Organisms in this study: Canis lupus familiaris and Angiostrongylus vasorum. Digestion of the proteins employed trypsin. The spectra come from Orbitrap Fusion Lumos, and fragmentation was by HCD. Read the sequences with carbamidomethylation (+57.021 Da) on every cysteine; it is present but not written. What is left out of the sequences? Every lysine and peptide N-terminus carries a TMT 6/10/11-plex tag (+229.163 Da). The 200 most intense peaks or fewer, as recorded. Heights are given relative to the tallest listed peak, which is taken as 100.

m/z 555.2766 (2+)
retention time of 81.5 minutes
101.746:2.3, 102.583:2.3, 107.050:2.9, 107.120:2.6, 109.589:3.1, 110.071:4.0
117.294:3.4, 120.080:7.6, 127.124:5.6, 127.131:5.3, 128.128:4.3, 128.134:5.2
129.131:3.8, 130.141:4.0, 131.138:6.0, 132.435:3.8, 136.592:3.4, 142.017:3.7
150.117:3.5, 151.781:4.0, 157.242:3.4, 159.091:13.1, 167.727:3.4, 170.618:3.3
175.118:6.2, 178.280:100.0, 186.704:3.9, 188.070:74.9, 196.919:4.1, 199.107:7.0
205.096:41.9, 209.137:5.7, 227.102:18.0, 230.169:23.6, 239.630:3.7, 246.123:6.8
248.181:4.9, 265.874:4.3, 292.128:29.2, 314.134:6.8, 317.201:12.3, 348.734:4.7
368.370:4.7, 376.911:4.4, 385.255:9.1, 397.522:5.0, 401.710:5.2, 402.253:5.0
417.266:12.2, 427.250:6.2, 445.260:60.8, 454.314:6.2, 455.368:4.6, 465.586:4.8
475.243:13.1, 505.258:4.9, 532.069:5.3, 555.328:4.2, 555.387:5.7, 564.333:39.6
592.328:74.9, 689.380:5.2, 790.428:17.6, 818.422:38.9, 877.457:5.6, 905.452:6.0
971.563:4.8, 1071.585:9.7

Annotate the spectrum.
205.096  y1
292.128  y2
317.201  b1
445.260  b2
592.328  b3
689.380  b4
818.422  b5
905.452  b6
427.250  b2-H2O
417.266  a2
564.333  a3
790.428  a5
877.457  a6
199.107  internal PE-CO
227.102  internal PE
314.134  internal PES
120.080  immonium F
159.091  immonium W
230.169  tag ion
127.124  reporter ion
127.131  reporter ion
128.128  reporter ion
128.134  reporter ion
129.131  reporter ion
130.141  reporter ion
131.138  reporter ion

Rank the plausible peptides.
SQFPESW 98%